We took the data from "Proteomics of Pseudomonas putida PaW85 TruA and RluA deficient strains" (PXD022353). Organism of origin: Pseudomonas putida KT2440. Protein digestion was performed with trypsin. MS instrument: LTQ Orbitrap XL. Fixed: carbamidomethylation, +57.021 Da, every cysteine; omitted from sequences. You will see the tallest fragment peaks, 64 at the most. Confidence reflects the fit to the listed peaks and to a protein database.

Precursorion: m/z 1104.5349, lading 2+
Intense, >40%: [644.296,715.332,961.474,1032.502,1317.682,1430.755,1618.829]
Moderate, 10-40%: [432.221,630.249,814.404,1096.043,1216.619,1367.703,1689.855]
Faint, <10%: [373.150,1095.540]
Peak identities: {"432.22": "y4", "644.30": "y6 +PD", "715.33": "y7 +A", "814.40": "y8 +V", "961.47": "y9 +F", "1032.50": "y10 +A", "1216.62": "y12 +LA", "1317.68": "y13 +T", "1430.76": "y14 +L", "1618.83": "y16 +GM", "1689.86": "y17 +A", "373.15": "b3-NH3", "630.25": "b6-NH3", "1095.54": "prec-H2O++", "1096.04": "prec-NH3++"}
Plausible peptides: {"QFNEAGMLTLAAFVAPDAEGR": "probable, 90%"}
Mods: none; Monoisotopic mass: 2207.0681 Da; Explained intensity: 97%; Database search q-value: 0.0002; Order not fixed by the main ion series: Q1-E4, G6-M7, L10-A11, P16-D17, A18-R21